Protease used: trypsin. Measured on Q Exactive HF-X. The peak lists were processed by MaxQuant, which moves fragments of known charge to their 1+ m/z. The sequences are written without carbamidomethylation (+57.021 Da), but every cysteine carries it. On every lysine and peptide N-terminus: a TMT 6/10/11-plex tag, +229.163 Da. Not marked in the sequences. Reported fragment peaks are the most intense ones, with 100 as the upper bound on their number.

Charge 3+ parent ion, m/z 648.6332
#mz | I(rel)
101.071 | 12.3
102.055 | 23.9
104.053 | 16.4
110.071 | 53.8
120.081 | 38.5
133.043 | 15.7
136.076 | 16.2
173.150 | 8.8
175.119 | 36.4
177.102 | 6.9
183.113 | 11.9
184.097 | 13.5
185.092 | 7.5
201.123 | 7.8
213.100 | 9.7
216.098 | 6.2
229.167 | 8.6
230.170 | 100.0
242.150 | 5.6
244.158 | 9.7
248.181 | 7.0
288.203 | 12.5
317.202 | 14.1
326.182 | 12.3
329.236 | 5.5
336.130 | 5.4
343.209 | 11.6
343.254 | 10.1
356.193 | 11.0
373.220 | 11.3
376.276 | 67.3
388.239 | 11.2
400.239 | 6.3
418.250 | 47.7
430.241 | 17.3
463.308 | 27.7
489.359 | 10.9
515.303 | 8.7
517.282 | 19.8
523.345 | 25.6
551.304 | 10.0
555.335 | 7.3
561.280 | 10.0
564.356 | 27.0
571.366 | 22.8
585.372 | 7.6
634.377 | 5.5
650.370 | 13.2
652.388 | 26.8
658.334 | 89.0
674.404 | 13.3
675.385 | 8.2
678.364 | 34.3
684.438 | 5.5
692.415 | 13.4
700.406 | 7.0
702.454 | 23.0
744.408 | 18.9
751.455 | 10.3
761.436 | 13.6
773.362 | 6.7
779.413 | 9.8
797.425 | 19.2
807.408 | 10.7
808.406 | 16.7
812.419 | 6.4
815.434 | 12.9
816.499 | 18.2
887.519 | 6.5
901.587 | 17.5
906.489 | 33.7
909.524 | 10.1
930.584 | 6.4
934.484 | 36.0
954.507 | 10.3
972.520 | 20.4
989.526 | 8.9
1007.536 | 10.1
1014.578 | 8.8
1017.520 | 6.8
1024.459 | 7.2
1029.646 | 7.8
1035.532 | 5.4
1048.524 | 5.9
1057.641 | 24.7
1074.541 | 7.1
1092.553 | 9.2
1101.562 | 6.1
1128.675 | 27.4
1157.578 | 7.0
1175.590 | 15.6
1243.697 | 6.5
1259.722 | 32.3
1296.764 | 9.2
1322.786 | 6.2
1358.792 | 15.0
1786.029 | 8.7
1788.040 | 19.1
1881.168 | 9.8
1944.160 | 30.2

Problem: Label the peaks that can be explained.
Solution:
102.055	imm E
104.053	imm M
120.081	imm F
133.043	imm C(cam)
136.076	imm Y
175.119	y1
230.170	tag ion
317.202	b1
326.182	y3-NH3
343.209	y3
400.239	b2-H2O
418.250	b2
430.241	y4
515.303	b3
561.280	y5
650.370	a4
658.334	y6
678.364	b4
773.362	y7
779.413	a5
807.408	b5
1024.459	b7

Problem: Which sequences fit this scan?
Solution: STPYECGFDPMSPAR
Reliability: confident, 99%

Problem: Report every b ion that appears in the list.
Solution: b1, b2, b3, b4, b5 and b7.

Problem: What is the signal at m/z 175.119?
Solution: That's y1 at m/z 175.119, in other words the last residue (R), charge 1+.

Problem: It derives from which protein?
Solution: NADH-ubiquinone oxidoreductase chain 3 (MT-ND3, P03897), residues 34 to 48.